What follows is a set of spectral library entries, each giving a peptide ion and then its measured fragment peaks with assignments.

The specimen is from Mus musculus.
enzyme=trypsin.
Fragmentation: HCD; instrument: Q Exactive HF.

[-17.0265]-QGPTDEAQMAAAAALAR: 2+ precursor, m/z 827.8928
'120.081' '59'
'129.102' '63'
'130.086' '27'
'136.075' '100'
'147.112' '37'
'157.133' '20' <int(AL-28)>
'169.133' '22'
'171.112' '24'
'175.119' '63' <y1>
'181.096' '19'
'183.149' '64'
'185.128' '13' <int(AL)>
'197.128' '21'
'211.144' '34'
'213.086' '27'
'239.114' '24'
'245.077' '20' <int(DE)>
'246.155' '24' <y2>
'261.153' '43'
'286.139' '22'
'304.971' '22'
'316.114' '20' <int(DEA)>
'326.169' '65'
'349.148' '63' <b4-18>
'367.159' '28' <b4>
'430.277' '22' <y4>
'464.176' '60' <b5-18>
'482.186' '38' <b5>
'501.311' '30' <y5>
'572.350' '31' <y6>
'611.229' '35' <b6>
'643.390' '51' <y7>
'682.266' '33' <b7>
'714.425' '65' <y8>
'822.437' '21'
'845.460' '78' <y9>
'941.361' '19' <b9>
'973.524' '71' <y10>
'1044.561' '55' <y11>
'1173.588' '22' <y12>
Confidence: secure, 99%

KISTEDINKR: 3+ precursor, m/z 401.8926
'120.080' '8'
'127.087' '5'
'129.102' '89'
'130.086' '21'
'136.075' '12'
'143.081' '10'
'147.112' '20'
'158.092' '21' <y1-17>
'161.092' '11' <int(ST-28)>
'171.077' '7' <int(ST-18)>
'173.128' '11' <int(IS-28)>
'175.119' '100' <y1>
'183.111' '15' <int(IS-18)>
'189.086' '9' <int(ST)>
'197.130' '7'
'197.164' '15'
'200.138' '8'
'201.123' '18' <int(IS)>
'223.672' '7'
'267.107' '8'
'272.120' '10'
'303.213' '13' <y2>
'367.206' '5'
'384.234' '10'
'385.217' '10'
'393.715' '12'
'400.228' '10' <y3-17>
'417.256' '34' <y3>
'419.993' '8'
'438.233' '9' <y7^2>
'481.746' '8' <y8^2>
'530.336' '16' <y4>
'548.284' '9'
'576.271' '7'
'645.366' '23' <y5>
'647.353' '9'
'712.398' '10'
'774.409' '20' <y6>
'875.454' '5' <y7>
'962.489' '12' <y8>
Confidence: secure, 99%

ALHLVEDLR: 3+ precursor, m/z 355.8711
'120.081' '13'
'129.102' '18'
'130.086' '9'
'136.075' '16'
'147.112' '16'
'157.133' '7' <a2>
'158.092' '11' <y1-17>
'159.112' '51'
'166.061' '10'
'175.118' '45' <y1>
'178.133' '5'
'200.138' '7'
'201.123' '12'
'223.155' '16' <int(LH-28)>
'234.122' '12'
'251.103' '15'
'251.149' '38' <int(LH)>
'253.675' '16'
'260.196' '17'
'271.176' '10' <y2-17>
'280.127' '9'
'285.009' '38'
'288.202' '100' <y2>
'297.155' '10'
'303.019' '6'
'304.175' '12' <b3-18>
'321.155' '9'
'322.139' '9'
'322.185' '55' <b3>
'338.184' '6'
'339.166' '9'
'364.232' '10' <int(LHL)>
'376.231' '9'
'403.228' '20' <y3>
'435.266' '24' <b4>
'514.259' '10' <y4-18>
'523.292' '12'
'532.270' '12' <y4>
'631.342' '7' <y5>
'744.422' '12' <y6>
Confidence: secure, 99%